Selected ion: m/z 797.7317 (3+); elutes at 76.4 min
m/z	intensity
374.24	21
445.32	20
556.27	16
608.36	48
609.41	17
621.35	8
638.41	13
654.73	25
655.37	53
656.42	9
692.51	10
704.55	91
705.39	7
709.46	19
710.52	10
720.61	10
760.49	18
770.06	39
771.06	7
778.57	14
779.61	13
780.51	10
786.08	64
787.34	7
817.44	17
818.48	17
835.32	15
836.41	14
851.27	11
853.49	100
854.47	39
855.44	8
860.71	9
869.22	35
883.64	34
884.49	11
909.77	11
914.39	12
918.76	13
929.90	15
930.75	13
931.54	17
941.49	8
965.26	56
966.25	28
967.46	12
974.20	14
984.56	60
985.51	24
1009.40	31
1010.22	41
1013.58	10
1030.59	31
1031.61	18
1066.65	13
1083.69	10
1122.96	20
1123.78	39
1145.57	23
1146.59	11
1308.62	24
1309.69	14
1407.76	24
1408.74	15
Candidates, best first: {"VDNNLVYLVDYVMGSTYANLK": "99%"}
Elemental formula: C108H167N25O34S | Calculated monoisotopic mass: 2390.1828 Da | Precursor error: -4.0 ppm | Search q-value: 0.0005 | Observed mass: 2390.173 Da | Stretches of unproven order: V1-L5, G14-S15
Matched peaks: y3 at 374.24, y4 at 445.32, b5 at 556.27, y5 at 608.36, y5+i at 609.41, b6-NH3 at 638.41, b11^2 at 654.73, b6 at 655.37, b6+i at 656.42, b12^2 at 704.55, y6 at 709.46, y6+i at 710.52, b13^2 at 770.06, y14-H2O^2 or y7-H2O at 778.57, y14^2 at 787.34, y8 at 853.49, y8+i at 854.47, y15^2 at 869.22, b16-H2O^2 at 883.64, y16^2 at 918.76, b8 at 931.54, b17-H2O^2 at 965.26, b17^2 at 974.20, y9 at 984.56, y9+i at 985.51, b18^2 at 1009.40, b9-NH3 at 1013.58, b9 at 1030.59, b9+i at 1031.61, b19^2 at 1066.65, y10 at 1083.69, b20^2 at 1122.96, b10 at 1145.57, b11 at 1308.62, b11+i at 1309.69, b12 at 1407.76, b12+i at 1408.74

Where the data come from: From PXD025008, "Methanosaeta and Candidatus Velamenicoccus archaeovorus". Sample conditions: run type: fraction series; organism: Methanosaeta and Candidatus Velamenicoccus archaeovorus (enrichment culture); material: cells; medium: methanogenic medium with limonene as carbon source; extract: 10 000 S pellet (10kS cells); fraction: gel slice 10. Proteolysis: trypsin. Acquisition details: instrument LTQ Orbitrap Velos, fragmentation CID. Fragments were measured at unit resolution, so match them within 0.5 m/z.